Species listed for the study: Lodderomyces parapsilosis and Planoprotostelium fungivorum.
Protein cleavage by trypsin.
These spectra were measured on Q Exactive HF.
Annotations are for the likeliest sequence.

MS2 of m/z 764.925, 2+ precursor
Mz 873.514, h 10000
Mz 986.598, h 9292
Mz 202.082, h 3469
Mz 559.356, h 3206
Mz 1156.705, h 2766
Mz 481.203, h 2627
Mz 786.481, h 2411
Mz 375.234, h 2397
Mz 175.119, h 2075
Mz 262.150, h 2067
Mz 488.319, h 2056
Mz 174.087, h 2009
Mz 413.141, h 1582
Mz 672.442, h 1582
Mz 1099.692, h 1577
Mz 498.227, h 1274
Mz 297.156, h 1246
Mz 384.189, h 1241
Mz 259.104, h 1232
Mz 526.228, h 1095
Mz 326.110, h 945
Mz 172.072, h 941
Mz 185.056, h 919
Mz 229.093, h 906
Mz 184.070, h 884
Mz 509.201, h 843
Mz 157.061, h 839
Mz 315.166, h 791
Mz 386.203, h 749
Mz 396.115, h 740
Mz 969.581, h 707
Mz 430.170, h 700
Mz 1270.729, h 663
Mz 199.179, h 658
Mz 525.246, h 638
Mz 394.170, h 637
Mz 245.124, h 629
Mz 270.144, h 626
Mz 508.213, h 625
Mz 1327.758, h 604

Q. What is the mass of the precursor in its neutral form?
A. Taking the proton mass 1.00728 off the m/z and then multiplying by 2 gives 1527.835 Da.

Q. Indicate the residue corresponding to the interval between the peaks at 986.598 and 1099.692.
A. The gap comes to 113.094. The residue that fits is leucine or isoleucine (L/I), residue mass 113.084.

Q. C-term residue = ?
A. R, that is, arginine.

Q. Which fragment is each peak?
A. 172.072 (int(GN)), 174.087 (a2), 175.119 (y1), 184.070 (b2-18), 185.056 (b2-17), 202.082 (b2), 229.093 (int(GNG)), 245.124 (y2-17), 259.104 (b3), 262.150 (y2), 297.156 (int(LSN-18)), 315.166 (int(LSN)), 375.234 (y3), 386.203 (int(SNLA)), 413.141 (b5-17), 430.170 (b5), 488.319 (y4), 525.246 (b6-18), 526.228 (b6-17), 559.356 (y5), 672.442 (y6), 786.481 (y7), 873.514 (y8), 969.581 (y9-17), 986.598 (y9), 1099.692 (y10), 1156.705 (y11), 1327.758 (y13)

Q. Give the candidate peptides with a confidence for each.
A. NSGNGLLSNLALLSR (confidence 0.99)

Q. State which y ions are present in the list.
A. y1, y2, y3, y4, y5, y6, y7, y8, y9, y10, y11 and y13.